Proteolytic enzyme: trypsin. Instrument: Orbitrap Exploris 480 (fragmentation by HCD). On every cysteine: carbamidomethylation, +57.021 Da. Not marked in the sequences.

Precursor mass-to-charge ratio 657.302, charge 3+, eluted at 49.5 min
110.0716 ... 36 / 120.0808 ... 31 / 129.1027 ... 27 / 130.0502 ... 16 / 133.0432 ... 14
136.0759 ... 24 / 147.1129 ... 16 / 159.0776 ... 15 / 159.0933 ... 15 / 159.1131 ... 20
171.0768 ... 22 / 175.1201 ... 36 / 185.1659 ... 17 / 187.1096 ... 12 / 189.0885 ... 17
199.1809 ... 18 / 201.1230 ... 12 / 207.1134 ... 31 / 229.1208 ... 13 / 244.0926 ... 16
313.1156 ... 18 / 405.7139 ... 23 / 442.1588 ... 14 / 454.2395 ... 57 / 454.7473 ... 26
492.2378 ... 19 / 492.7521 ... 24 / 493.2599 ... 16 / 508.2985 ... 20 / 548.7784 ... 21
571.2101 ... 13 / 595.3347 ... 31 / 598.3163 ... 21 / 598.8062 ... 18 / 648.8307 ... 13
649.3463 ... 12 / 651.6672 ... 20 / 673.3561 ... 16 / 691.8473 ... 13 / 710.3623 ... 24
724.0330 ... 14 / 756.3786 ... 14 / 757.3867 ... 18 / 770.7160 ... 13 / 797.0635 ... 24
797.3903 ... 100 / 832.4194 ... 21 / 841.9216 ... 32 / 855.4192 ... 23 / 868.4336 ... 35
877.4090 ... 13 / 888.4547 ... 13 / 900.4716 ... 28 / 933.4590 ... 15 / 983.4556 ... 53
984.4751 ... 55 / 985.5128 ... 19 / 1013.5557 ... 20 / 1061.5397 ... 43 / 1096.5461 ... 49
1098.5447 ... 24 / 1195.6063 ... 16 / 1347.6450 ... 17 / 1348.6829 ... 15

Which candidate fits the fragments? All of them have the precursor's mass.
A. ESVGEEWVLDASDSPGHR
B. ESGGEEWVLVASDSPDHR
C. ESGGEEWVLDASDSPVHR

(C)
Totals of matched b and y ions: 2 for A, 8 for B and 13 for C.

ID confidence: 99%
Peak assignments: 797.3903 = y7, 983.4556 = y9, 1096.5461 = y10, 175.1201 = y1, 110.0716 = Imm-H, 868.4336 = y8, 595.3347 = y5, 710.3623 = y6, 598.3163 = y11^2+, 548.7784 = y10^2+, 508.2985 = y4, 492.2378 = y9^2+, 313.1156 = b4-H2O, 189.0885 = a2, 1195.6063 = y11, 244.0926 = int(GGE), 159.0933 = Imm-W, 442.1588 = b5-H2O, 571.2101 = b6-H2O, 877.4090 = y16^2+